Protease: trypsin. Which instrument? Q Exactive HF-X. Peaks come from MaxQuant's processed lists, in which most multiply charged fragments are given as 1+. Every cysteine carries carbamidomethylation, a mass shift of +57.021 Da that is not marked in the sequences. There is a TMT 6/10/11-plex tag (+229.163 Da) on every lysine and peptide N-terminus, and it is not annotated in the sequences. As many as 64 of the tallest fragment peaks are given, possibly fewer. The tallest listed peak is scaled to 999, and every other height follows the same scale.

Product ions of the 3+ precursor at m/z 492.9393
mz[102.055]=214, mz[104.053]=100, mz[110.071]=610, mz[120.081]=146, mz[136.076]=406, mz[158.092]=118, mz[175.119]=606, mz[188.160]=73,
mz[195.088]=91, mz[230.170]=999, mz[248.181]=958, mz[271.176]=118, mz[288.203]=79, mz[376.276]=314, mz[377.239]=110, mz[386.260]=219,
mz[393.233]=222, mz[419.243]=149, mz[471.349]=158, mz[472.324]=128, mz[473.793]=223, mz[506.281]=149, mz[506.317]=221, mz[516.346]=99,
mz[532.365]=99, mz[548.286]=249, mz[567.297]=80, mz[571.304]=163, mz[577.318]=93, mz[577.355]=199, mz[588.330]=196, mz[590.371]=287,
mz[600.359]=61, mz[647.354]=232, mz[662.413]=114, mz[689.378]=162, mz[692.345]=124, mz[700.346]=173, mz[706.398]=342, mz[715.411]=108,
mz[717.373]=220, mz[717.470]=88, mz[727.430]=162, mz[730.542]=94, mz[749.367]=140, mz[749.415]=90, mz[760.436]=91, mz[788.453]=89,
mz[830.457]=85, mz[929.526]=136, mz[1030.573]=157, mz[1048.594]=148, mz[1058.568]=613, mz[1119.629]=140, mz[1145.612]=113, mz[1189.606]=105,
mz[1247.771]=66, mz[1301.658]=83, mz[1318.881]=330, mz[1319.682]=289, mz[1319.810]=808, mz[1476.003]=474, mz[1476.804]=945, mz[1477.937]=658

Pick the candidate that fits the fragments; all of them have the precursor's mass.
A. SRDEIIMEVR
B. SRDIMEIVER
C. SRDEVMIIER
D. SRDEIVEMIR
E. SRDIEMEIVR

Candidate D: SRDEIVEMIR.

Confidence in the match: confident, 99%
Annotated peaks:
* 230.170 = intact tag
* 1476.804 = p+
* 1058.568 = b7+
* 175.119 = y1+
* 548.286 = y4+
* 647.354 = y5+
* 717.373 = b4+
* 102.055 = imm E
* 588.330 = b3+
* 700.346 = b4-NH3+
* 571.304 = b3-NH3+
* 689.378 = a4+
* 1030.573 = a7+
* 419.243 = y3+
* 929.526 = b6+
* 158.092 = y1-NH3+
* 271.176 = y2-NH3+
* 1189.606 = b8+
* 104.053 = imm M
* 760.436 = y6+
* 830.457 = b5+
* 288.203 = y2+